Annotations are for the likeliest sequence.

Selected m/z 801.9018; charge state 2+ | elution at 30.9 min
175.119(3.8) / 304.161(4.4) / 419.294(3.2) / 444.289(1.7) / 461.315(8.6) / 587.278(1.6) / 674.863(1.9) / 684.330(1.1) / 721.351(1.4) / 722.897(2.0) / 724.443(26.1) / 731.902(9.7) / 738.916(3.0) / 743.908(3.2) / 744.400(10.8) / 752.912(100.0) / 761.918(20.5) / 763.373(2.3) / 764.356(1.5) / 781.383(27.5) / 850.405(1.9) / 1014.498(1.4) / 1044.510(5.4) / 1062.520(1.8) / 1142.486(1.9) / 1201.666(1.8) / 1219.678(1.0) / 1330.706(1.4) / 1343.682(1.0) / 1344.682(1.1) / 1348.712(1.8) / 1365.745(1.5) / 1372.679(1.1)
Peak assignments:
  175.119 y1
  304.161 y2
  587.278 y5
  684.330 y6
  781.383 y7
  1142.486 y10
  461.315 b1
  763.373 y7-H2O
  764.356 y7-NH3
  850.405 y8-H3PO4
  1044.510 y10-H3PO4
  724.443 b4-H3PO4
  1201.666 b9-H3PO4
  1330.706 b10-H3PO4
  752.912 parent-H3PO4++
ID: (tmtpro)-RPPS(ph)PPGPEER (confidence 0.99)
PTMs: a TMTpro tag on the N-terminus and phosphorylation on S4
Matched intensity: 74%
Backbone bonds with an ion: 6 of 10
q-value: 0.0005
Species: Homo sapiens
Neutral mass: 1601.789 Da
Order taken from the database: P2-S4, G7-E9

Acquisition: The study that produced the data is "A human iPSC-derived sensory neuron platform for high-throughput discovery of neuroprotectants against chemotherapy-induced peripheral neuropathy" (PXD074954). Sampled organism(s): Homo sapiens. Sample conditions: run type: fraction series; extract: Fe-NTA phosphopeptide enrichment; fraction: 19. Proteins were proteolysed with trypsin. The mass spectrometer used was Orbitrap Ascend, with HCD as the fragmentation method.